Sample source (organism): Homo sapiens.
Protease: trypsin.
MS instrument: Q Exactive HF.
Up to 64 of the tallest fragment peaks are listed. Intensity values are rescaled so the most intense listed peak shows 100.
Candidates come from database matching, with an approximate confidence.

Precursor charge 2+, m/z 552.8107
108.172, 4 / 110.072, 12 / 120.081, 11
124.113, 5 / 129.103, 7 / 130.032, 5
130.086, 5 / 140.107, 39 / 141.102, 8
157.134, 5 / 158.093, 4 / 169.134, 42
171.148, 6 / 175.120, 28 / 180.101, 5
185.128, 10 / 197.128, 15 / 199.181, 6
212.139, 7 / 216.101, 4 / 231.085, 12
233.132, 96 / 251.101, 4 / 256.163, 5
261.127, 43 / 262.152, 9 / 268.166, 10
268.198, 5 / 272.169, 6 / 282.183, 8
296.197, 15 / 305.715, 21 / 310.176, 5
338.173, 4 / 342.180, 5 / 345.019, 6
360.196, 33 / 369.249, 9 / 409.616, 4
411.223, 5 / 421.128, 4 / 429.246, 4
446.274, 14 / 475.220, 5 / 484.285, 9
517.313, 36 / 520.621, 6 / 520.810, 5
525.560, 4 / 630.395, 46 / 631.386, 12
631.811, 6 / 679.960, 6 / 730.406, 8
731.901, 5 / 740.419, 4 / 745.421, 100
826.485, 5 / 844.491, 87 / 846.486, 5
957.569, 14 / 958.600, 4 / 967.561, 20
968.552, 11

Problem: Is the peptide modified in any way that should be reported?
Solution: The answer is yes: oxidation on M1 and propionylation on K7.

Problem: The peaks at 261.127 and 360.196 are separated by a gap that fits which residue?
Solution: The gap amounts to 99.069; the matching residue is valine (V) at residue mass 99.068.

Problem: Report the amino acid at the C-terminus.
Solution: Residue: arginine (R).

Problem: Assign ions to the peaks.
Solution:
* 175.120 = y1
* 262.152 = y2
* 446.274 = y3
* 517.313 = y4
* 630.395 = y5
* 745.421 = y6
* 844.491 = y7
* 957.569 = y8
* 261.127 = b2
* 360.196 = b3
* 475.220 = b4
* 158.093 = y1-NH3
* 429.246 = y3-NH3
* 826.485 = y7-H2O
* 197.128 = b2-CH4SO
* 296.197 = b3-CH4SO
* 411.223 = b4-CH4SO
* 233.132 = a2
* 520.810 = parent-CH4SO^2+
* 157.134 = int(LA-CO)
* 185.128 = int(LA)
* 369.249 = int(LAK(prop))

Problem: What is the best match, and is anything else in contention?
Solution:
#1 M(ox)LVDLAK(prop)SR	very likely

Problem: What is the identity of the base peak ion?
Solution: mz=745.421; ion=y6; description=the last 6 residues (DLAKSR), charge 1+

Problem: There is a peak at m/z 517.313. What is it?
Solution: The ion observed at m/z 517.313 is y4. It represents the last 4 residues (AKSR), charge 1+.

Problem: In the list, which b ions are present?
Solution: b2, b3 and b4.